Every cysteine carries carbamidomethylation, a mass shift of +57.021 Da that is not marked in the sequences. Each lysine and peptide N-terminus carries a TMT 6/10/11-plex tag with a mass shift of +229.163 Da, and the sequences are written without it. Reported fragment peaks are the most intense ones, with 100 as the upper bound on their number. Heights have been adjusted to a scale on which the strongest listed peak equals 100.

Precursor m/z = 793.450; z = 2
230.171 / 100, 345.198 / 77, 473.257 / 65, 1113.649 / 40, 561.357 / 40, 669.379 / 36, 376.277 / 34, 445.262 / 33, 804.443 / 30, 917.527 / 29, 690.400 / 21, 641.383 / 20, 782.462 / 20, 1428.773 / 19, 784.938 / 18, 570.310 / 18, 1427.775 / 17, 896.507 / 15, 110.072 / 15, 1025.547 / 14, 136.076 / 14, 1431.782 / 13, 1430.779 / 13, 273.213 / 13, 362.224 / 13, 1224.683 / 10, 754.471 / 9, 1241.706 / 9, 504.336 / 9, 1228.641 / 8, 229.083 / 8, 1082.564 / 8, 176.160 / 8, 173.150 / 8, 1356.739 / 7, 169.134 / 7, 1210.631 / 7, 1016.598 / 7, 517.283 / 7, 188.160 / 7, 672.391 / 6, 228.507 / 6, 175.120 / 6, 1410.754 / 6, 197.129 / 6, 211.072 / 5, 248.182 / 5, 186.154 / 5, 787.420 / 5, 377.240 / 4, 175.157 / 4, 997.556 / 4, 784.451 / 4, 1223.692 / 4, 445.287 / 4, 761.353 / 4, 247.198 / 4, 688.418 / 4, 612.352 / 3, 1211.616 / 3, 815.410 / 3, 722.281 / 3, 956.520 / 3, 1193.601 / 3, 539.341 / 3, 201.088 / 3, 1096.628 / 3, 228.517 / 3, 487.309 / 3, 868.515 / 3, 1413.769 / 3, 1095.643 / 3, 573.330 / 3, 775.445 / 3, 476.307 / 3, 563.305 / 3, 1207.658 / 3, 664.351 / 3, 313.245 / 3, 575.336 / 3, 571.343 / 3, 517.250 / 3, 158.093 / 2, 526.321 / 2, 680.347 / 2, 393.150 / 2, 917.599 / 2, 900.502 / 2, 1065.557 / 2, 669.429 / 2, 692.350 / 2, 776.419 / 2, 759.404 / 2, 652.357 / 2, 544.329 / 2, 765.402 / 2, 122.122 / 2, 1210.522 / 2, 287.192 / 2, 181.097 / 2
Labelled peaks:
internal PV-28 169.134
internal PV 197.129
cleaved tag 230.171
b1 345.198
y1 376.277
a2 445.262
b2 473.257
y2-17 487.309
y2 504.336
y3-17 544.329
y3 561.357
b3 570.310
y9-18^2 612.352
a4 641.383
b4-17 652.357
b4 669.379
y4-18 672.391
y4 690.400
a5 754.471
b5 782.462
precursor-18^2 784.451
precursor-17^2 784.938
y5-17 787.420
y5 804.443
a6 868.515
b6 896.507
y6-17 900.502
y6 917.527
a7 997.556
y7 1016.598
b7 1025.547
b8 1082.564
y8-18 1095.643
y8-17 1096.628
y8 1113.649
b9-17 1193.601
b9 1210.631
y9-18 1223.692
y9-17 1224.683
y9 1241.706
Peptide candidates:
1. DQPVLNEGQK | 0.99
Theoretical neutral mass: 1584.8877 Da; Share of listed intensity explained: 70%; Bond coverage: 9 of 9; Protein match: Putative proline--tRNA ligase YHR020W (YHR020W, P38708); Measured neutral mass: 1584.885 Da; Termini: one end was not made by the enzyme; Order not shown by the fragments: none

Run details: Species sampled: Saccharomyces cerevisiae. Recorded for this sample: strain: BY4743 (diploid); material: isolated nuclei. Digestion was done with trypsin. MS/MS acquired on Q Exactive.